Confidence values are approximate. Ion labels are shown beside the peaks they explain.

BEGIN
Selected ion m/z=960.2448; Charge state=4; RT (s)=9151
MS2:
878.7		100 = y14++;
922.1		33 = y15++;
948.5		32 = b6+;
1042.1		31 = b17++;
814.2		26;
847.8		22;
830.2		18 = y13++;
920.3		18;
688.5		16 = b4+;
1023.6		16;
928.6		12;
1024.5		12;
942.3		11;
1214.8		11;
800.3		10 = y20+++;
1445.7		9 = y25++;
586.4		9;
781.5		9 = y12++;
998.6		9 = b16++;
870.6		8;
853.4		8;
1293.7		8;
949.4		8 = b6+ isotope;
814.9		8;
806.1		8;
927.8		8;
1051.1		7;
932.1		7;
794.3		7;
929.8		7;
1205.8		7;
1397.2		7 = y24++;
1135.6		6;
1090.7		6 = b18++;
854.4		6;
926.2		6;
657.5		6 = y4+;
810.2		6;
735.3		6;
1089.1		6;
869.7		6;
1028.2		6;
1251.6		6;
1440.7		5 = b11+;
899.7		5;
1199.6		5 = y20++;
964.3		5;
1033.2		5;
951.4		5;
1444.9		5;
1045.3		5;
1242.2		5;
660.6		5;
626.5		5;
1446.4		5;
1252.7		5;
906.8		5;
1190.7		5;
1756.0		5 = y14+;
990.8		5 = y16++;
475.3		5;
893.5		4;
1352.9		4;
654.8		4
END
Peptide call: [TMT6plex]-ASWNPYPPPSNPSSFHSPPPGFQTAFRPPSK[TMT6plex]
Certainty: 90%
Not ruled out: none close
PTMs: a TMT 6/10/11-plex tag on the N-terminus and a TMT 6/10/11-plex tag on K31
Chemical formula: C174[13C]8H259N43[15N]2O47
Monoisotopic mass: 3836.9469 Da
Precursor mass error: +0.8 ppm
Neutral mass: 3836.950 Da
Order taken from the database: A1-N4, P5-Y6, P8-N11, P12-F15, P20-R27, P28-K31

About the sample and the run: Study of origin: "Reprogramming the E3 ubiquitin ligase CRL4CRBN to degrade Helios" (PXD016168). The origin of the sample is Homo sapiens. Conditions of this sample: run type: fraction series; strain: Jurkat; material: cells; health: T-cell acute lymphoblastic leukemia cell line; time: 4 hours; tmt channels: vehicle (DMSO) x3, ALV1 1 µM, ALV2 1 µM; fraction: 16. Protease for the digest: trypsin. Instrument: Orbitrap Fusion Lumos; fragmentation: CID. Fragment masses are of low resolution, good to about 0.5 m/z.